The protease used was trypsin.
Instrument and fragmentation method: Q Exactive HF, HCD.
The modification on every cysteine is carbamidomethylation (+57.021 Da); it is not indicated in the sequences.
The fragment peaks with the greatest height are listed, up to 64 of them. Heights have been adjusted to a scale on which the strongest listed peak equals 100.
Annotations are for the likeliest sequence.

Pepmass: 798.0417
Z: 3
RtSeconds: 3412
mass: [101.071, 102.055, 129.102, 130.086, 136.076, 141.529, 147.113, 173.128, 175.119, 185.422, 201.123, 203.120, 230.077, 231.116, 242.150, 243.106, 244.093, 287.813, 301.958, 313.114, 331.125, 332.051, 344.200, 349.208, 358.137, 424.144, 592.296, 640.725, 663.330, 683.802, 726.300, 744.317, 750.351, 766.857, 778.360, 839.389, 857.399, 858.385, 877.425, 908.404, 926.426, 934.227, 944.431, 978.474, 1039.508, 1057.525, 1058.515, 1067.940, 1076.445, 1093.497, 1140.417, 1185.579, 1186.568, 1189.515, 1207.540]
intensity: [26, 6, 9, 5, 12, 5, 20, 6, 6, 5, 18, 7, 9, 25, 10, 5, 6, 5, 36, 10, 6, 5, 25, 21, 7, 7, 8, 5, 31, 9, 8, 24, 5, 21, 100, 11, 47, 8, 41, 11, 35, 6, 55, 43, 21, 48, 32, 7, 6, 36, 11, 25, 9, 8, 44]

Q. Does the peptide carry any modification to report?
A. No, there is none to report.

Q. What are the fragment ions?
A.
m/z 147.113: y1
m/z 349.208: y3
m/z 592.296: y5
m/z 663.330: y6
m/z 778.360: y7
m/z 877.425: y8
m/z 978.474: y9
m/z 1093.497: y10
m/z 1207.540: y11
m/z 744.317: b6
m/z 857.399: b7
m/z 944.431: b8
m/z 1057.525: b9
m/z 1185.579: b10
m/z 129.102: y1-H2O
m/z 130.086: y1-NH3
m/z 231.116: y4-NH3 2+
m/z 1058.515: y19-H2O 2+
m/z 726.300: b6-H2O
m/z 839.389: b7-H2O
m/z 926.426: b8-H2O
m/z 1039.508: b9-H2O
m/z 102.055: a1
m/z 173.128: internal IS-CO
m/z 201.123: internal IS
m/z 230.077: internal ND
m/z 242.150: internal LQ
m/z 244.093: internal NE
m/z 313.114: internal NDT-H2O
m/z 331.125: internal NDT
m/z 358.137: internal QND
m/z 101.071: Imm-Q

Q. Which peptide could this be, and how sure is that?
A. EEVRDDISLQNDTVDANETTK [99%]

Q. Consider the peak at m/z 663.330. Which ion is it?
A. m/z: 663.330 | Ion: y6 | Description: the last 6 residues (ANETTK), charge 1+

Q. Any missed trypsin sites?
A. Missed cleavages: 1; C-terminal to R4.

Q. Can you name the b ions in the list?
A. b6, b7, b8, b9 and b10.

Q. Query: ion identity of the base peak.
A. m/z 778.360 = y7; the last 7 residues (DANETTK), charge 1+.